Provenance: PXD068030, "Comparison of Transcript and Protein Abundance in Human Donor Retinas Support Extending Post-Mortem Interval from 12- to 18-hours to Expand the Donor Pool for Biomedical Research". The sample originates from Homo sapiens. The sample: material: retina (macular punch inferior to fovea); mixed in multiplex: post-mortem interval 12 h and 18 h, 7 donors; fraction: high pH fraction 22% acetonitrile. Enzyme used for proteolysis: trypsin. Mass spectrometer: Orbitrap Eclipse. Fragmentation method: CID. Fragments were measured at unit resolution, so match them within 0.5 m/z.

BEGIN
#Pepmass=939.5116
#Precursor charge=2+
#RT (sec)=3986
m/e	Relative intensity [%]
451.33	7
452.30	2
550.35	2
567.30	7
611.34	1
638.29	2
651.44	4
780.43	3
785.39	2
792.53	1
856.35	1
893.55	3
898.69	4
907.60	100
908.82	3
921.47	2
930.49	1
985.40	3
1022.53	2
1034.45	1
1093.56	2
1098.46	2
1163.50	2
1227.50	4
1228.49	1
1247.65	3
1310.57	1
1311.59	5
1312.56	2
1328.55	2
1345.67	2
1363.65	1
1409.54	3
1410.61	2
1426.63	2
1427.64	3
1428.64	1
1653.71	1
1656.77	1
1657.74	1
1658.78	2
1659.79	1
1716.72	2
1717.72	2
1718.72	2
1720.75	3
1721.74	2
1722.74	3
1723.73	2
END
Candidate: (tmtpro)-FDAM(ox)AELETVK(tmtpro), probability 0.99
Chemical formula: C71[13C]14H138N14[15N]4O26S
Calculated mass: 1877.0101 Da
Error: -0.8 ppm
Source protein: Retinol-binding protein 3 (RBP3, P10745)
Position in protein: 748-758
Protein's organism: Homo sapiens
Residues whose order the peaks leave open: F1-D2, A3-A5
Explained peaks:
451.33	y1
567.30	b2
651.44	y3
1227.50	b8
1409.54	b10-H2O
893.55	y5
780.43	y4
1427.64	b10
985.40	b6
1098.46	b7
550.35	y2
1328.55	b9
1410.61	b10-H2O+i
1228.49	b8+i
856.35	b5
1310.57	b9-H2O
1428.64	b10+i